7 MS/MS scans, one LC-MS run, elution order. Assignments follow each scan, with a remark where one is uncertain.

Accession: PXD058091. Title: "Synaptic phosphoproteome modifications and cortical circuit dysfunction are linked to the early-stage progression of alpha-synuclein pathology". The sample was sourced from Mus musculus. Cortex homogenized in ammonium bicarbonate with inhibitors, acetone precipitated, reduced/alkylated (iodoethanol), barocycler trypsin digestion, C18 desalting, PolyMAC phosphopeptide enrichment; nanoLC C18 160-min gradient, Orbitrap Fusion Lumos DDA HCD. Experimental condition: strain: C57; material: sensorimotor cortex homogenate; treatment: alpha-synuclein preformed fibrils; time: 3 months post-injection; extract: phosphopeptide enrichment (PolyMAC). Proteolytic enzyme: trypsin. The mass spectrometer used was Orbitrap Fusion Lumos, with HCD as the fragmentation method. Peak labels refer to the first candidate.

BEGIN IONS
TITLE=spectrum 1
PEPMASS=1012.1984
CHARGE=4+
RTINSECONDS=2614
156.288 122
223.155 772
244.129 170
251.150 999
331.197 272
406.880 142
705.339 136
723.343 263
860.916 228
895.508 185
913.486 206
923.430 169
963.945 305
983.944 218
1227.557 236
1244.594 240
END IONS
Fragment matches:
a2 223.155
int(DK) 244.129
b2 251.150
y3 331.197
b6 723.343
b15^2 860.916
b17^2 983.944
Leading candidate: HLTQQDTRPAEQSLDMDDKDYSEADGLSERTT(+79.97)PSK at M+1 [0.25] or HLTQQDTRPAEQSLDMDDKDYSEADGLS(+79.97)ERTTPSK at M+1 [0.10] or HLTQQDTRPAEQSLDMDDKDYS(+79.97)EADGLSERTTPSK at M+1 [0.10] or HLTQQDTRPAEQSLDMDDKDYSEADGLSERT(+79.97)TPSK at M+1 [0.05] or anything else [0.50]
Measured neutral mass: 4044.764 Da (M+1 peak)

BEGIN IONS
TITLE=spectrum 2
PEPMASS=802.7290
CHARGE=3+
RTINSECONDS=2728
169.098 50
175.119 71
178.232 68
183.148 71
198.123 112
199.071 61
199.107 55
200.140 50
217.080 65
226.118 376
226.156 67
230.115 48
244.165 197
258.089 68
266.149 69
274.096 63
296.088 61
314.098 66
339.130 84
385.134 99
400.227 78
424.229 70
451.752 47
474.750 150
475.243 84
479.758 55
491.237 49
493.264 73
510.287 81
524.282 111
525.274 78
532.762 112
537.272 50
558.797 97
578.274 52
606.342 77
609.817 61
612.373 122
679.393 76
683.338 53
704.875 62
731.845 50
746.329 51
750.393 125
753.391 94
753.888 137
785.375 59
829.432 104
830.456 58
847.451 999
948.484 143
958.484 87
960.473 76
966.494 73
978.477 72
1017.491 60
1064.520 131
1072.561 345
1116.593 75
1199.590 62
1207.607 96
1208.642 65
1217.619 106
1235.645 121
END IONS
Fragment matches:
int(TP) 199.107
b2-H2O 226.118
b3 400.227
y9^2 424.229
b9-H3PO4^2 474.750
y5-H2O 475.243
y5 493.264
b10-H3PO4^2 524.282
y6 606.342
b6-H3PO4 679.393
y8 750.393
y9-H2O 829.432
y9 847.451
b9-H3PO4 948.484
y10-NH3 958.484
y11 1072.561
b12-H3PO4 1235.645
Leading candidate: DKRPLS(+79.97)GPDVSTPQPGSLTSGTK at M+1 [0.85] or anything else [0.15]
Elemental formula: C98H166N29O39P
Share of listed intensity explained: 46%
Cleavages seen: 6 of 22
Organism: Mus musculus
Measured neutral mass: 2405.165 Da (M+1 peak)

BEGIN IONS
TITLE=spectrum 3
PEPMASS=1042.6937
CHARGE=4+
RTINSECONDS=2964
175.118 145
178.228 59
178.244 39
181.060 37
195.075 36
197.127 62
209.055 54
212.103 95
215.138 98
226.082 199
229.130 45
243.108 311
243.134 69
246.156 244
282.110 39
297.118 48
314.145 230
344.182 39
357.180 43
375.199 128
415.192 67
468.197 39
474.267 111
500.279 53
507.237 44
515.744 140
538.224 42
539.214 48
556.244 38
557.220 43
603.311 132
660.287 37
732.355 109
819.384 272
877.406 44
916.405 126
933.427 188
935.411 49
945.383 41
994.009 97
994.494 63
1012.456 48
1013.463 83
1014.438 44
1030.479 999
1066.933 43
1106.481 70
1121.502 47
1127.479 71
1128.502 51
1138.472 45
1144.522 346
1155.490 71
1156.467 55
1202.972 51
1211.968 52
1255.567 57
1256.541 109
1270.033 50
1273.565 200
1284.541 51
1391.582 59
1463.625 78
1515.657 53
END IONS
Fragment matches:
y1 175.118
int(TI-H2O) 197.127
int(NP) 212.103
int(TI) 215.138
b2-NH3 226.082
y2-NH3 229.130
b2 243.108
int(IE) 243.134
y2 246.156
b3-NH3 297.118
b3 314.145
int(TIE) 344.182
y3 375.199
b4 415.192
y4 474.267
y9^2 515.744
int(PNSEE) 557.220
y5 603.311
y6 732.355
y7 819.384
y8-NH3 916.405
y8 933.427
y9 1030.479
y10 1144.522
y11-NH3 1256.541
y11 1273.565
Leading candidate: NQATSASSEKDNDDDQS(+79.97)DKGTYTIELENPNSEEVEAR at M+1 [0.20] or NQATSASS(+79.97)EKDNDDDQSDKGTYTIELENPNSEEVEAR at M+1 [0.20] or NQATSASSEKDNDDDQSDKGTYT(+79.97)IELENPNSEEVEAR at M+1 [0.15] or NQATSASSEKDNDDDQSDKGT(+79.97)YTIELENPNSEEVEAR at M+1 [0.10] or anything else [0.35]
Measured neutral mass: 4166.746 Da (M+1 peak)

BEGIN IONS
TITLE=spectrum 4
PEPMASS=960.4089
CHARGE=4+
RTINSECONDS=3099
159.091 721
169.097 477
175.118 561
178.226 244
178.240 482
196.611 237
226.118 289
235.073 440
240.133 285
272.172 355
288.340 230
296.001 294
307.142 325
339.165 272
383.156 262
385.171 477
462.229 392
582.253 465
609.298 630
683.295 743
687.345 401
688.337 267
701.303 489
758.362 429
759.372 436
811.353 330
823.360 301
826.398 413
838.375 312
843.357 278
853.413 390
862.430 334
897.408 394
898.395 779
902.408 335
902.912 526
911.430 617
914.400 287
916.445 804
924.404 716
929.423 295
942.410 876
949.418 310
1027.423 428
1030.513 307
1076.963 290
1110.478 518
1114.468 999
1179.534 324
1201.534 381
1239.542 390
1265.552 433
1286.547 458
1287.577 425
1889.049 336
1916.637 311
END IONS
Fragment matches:
imm. W 159.091
y1 175.118
b6-H2O^2 339.165
y4 462.229
y5 609.298
y7 811.353
b16^2 897.408
y8 898.395
b17-NH3^2 924.404
y9 1027.423
b20-NH3^2 1110.478
y10 1114.468
y12 1286.547
Leading candidate: RTAAKS(+79.97)PDLSNQNSDQANEEWETASESSDFASER at M+1 [0.55] or RTAAKSPDLS(+79.97)NQNSDQANEEWETASESSDFASER at M+1 [0.15] or RT(+79.97)AAKSPDLSNQNSDQANEEWETASESSDFASER at M+1 [0.10] or RTAAKSPDLSNQNS(+79.97)DQANEEWETASESSDFASER at M+1 [0.05] or anything else [0.15]
Organism: Mus musculus
Measured neutral mass: 3837.606 Da (M+1 peak)

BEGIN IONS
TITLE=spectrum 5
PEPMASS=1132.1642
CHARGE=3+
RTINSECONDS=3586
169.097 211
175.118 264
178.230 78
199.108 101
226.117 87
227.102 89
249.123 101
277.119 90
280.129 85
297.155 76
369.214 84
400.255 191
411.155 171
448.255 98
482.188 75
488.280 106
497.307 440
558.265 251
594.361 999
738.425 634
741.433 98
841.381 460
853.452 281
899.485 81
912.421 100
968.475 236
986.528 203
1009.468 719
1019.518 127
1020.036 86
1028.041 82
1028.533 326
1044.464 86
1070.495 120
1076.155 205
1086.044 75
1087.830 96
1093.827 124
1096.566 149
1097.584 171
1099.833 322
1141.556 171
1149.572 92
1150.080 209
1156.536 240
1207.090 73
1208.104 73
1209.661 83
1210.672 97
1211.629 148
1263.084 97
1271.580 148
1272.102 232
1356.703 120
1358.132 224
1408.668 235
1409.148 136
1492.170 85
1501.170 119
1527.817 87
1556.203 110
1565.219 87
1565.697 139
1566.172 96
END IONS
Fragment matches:
b2 169.097
y1 175.118
b3-H2O 280.129
b5-H2O 482.188
y4 488.280
y6 738.425
y7 853.452
y15^2 899.485
y8 968.475
y17-NH3^2 1019.518
y17^2 1028.041
y9 1096.566
y19^2 1149.572
y19^2+i 1150.080
y20^2 1207.090
y10 1209.661
y10+i 1210.672
y21-NH3^2 1263.084
Leading candidate: APESDT(+79.97)GDEDQDQERDAVFLKDN(+0.98)HLAIER [0.85] or anything else [0.15]
Elemental formula: C137H213N40O59P
Share of listed intensity explained: 26%
Cleavages seen: 12 of 28
Organism: Mus musculus
Measured neutral mass: 3393.471 Da

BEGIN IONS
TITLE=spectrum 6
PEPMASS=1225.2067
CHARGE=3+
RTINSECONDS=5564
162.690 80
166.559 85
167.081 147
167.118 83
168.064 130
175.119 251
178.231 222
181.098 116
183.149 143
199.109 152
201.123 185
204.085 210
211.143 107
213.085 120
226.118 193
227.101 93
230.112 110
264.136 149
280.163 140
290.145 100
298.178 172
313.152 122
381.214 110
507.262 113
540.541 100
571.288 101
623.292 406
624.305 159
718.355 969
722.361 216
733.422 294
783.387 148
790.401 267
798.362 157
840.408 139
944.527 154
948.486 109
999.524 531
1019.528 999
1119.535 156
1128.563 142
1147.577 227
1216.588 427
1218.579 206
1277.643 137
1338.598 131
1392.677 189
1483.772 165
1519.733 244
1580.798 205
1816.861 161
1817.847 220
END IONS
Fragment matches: none made
Leading candidate: no peptide assigned
Measured neutral mass: 3672.598 Da

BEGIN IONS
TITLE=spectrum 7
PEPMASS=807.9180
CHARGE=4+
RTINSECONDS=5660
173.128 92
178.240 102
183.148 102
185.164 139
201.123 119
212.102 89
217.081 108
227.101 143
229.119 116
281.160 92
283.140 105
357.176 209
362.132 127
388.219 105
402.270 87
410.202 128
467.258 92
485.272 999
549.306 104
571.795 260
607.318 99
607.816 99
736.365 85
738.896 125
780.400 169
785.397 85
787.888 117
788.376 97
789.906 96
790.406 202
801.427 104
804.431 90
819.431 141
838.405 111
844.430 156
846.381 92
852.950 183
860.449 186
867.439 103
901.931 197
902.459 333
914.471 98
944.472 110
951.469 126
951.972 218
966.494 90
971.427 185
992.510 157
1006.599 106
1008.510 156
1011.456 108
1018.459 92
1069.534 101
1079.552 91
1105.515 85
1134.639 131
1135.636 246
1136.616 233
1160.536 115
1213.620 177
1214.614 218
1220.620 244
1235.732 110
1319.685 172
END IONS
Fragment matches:
int(PNA) 283.140
y4 388.219
y5-H2O 467.258
y5 485.272
b11^2 571.795
b12^2 607.318
b12^2+i 607.816
y15-H3PO4^2 738.896
y15^2 787.888
y9-H3PO4 819.431
y16^2 844.430
y17-H3PO4^2 852.950
b8 860.449
y17^2 901.931
y18^2 951.469
y18^2+i 951.972
b21-NH3^2 1069.534
y11 1160.536
b12 1213.620
b12+i 1214.614
Leading candidate: KTPESFLGPNAALVDLDSLVSRPGPT(+79.97)PPGSK at M+1 [0.75] or KTPESFLGPNAALVDLDSLVS(+79.97)RPGPTPPGSK at M+1 [0.10] or anything else [0.15]
Organism: Mus musculus
Measured neutral mass: 3227.643 Da (M+1 peak)